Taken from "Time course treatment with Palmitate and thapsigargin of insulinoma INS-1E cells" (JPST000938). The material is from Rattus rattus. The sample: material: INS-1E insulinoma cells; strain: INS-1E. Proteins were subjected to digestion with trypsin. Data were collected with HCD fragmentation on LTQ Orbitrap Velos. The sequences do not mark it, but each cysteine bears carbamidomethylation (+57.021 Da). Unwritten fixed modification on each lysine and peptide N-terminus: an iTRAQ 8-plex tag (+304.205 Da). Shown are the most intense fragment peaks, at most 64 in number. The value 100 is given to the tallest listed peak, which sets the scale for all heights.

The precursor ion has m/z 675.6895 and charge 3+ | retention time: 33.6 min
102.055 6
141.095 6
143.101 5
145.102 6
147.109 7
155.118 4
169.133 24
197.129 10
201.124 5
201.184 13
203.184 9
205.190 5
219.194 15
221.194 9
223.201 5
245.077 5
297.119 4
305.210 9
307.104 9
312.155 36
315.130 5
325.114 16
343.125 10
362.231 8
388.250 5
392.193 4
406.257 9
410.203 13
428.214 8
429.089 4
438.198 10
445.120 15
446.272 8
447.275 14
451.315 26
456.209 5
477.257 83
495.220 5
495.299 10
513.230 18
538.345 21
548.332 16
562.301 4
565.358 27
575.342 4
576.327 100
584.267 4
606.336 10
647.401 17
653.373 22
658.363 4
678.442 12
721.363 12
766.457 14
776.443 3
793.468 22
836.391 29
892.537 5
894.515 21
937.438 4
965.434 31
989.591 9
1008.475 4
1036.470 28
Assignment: TAEDDEAPVDLNK
Conf.: very high, 99%
Modified residues: only the fixed ones
Molecular formula: C72[13C]14H141N21[15N]2O32
Intensity explained: 35%
Bond coverage: 11 of 12
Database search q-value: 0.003
Protein match: Phosphatidylinositol 4-phosphate 3-kinase C2 domain-containing subunit alpha (Pik3c2a, D3ZTF6)
Position in protein: 522-534
Observed mass: 2024.047 Da
Order not shown by the fragments: A2-E3
Peak assignments: 312.155 -> internal PVD, 965.434 -> b6, 836.391 -> b5, 1036.470 -> b7, 565.358 -> y2, 451.315 -> y1, 793.468 -> y4, 548.332 -> y2-NH3, 721.363 -> b4, 678.442 -> y3, 606.336 -> b3, 495.299 -> y6^2+, 989.591 -> y6, 406.257 -> b1, 305.210 -> tag ion, 102.055 -> immonium E, 892.537 -> y5, 937.438 -> a6, 1008.475 -> a7, 776.443 -> y4-NH3